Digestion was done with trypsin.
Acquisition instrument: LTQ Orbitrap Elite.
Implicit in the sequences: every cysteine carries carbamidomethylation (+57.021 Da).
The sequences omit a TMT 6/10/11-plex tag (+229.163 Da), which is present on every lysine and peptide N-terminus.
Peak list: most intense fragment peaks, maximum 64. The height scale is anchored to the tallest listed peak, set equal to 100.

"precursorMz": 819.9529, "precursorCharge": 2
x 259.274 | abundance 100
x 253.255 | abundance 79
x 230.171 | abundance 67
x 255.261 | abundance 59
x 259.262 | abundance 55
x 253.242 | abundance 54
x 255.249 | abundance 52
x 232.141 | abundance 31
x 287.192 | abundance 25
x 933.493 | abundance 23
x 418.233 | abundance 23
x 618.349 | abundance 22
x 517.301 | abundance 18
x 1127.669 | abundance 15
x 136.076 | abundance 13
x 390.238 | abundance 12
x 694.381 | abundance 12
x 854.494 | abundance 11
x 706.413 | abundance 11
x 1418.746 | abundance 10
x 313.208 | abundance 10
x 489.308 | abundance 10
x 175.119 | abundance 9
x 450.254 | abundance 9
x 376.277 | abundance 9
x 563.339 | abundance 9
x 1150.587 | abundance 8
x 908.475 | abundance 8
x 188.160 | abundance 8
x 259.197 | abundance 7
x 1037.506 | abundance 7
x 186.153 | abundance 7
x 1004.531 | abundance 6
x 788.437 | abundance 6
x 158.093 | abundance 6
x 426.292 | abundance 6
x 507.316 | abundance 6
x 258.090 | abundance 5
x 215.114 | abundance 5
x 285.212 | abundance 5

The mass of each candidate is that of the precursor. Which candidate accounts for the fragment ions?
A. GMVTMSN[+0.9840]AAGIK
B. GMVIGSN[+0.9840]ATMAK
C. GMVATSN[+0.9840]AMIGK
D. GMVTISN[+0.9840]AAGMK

D.

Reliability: 98%
Fragment assignments: 230.171 intact tag; 259.197 a1; 287.192 b1; 376.277 y1; 390.238 a2; 418.233 b2; 489.308 a3; 507.316 y2; 517.301 b3; 618.349 b4; 706.413 y5; 908.475 y7; 933.493 b7; 1004.531 b8